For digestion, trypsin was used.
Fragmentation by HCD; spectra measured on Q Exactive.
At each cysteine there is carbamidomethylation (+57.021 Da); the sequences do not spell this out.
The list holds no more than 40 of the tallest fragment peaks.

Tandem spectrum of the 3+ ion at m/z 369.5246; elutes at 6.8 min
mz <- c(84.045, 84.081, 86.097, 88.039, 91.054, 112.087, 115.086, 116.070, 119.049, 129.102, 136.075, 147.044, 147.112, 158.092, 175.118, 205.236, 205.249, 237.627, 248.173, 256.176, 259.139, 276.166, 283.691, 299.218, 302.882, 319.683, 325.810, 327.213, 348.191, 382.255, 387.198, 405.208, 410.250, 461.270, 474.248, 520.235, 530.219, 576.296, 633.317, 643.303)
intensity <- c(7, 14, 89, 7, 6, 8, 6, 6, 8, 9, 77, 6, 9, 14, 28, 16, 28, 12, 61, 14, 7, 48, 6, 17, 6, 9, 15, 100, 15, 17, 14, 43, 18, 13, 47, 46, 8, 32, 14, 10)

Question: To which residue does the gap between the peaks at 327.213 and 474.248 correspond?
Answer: Observed 147.035, residue mass 147.035, matched to methionine (M) with oxidation.

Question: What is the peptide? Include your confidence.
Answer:
1) RVAM(ox)IDETR	99%

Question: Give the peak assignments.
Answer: {"y1": 175.118, "y2": 276.166, "y3": 405.208, "y4": 520.235, "y5": 633.317, "b2": 256.176, "b3": 327.213, "b4": 474.248, "b4²⁺": 237.627, "y1-NH3": 158.092, "y2-NH3": 259.139, "y3-H2O": 387.198, "b4-CH4SO": 410.250, "a3": 299.218, "p-CH4SO³⁺": 348.191, "imm(E-H2O)": 84.045, "imm(L/I)": 86.097, "imm(D)": 88.039, "imm(R-NH3)": 112.087}

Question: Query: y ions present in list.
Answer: y1, y2, y3, y4 and y5.

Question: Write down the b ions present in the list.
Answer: b2, b3 and b4.